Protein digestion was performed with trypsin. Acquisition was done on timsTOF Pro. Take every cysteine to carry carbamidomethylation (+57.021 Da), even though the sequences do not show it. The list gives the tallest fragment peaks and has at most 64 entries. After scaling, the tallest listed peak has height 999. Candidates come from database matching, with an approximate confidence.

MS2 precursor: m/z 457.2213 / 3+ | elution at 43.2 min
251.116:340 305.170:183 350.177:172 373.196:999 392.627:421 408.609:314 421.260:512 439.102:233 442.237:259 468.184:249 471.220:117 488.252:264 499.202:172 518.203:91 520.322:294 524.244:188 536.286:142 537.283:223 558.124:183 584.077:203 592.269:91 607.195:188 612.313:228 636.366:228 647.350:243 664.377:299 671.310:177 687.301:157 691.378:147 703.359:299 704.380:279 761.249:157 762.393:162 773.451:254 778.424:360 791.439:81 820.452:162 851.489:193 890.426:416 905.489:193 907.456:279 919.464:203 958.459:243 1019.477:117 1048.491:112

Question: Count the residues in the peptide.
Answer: Length: 10 residues.

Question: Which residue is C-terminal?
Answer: R, that is, arginine.

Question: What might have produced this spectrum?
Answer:
  FWEENKDVFR [99%]

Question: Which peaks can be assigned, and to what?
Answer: {"y3": 421.26, "y4": 536.29, "y5": 664.38, "y6": 778.42, "y7": 907.46, "b8": 1048.49, "y5-NH3": 647.35, "y7-NH3": 890.43, "y8-NH3": 1019.48}

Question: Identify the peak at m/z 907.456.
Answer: It is y7 at m/z 907.456: the last 7 residues (ENKDVFR), charge 1+.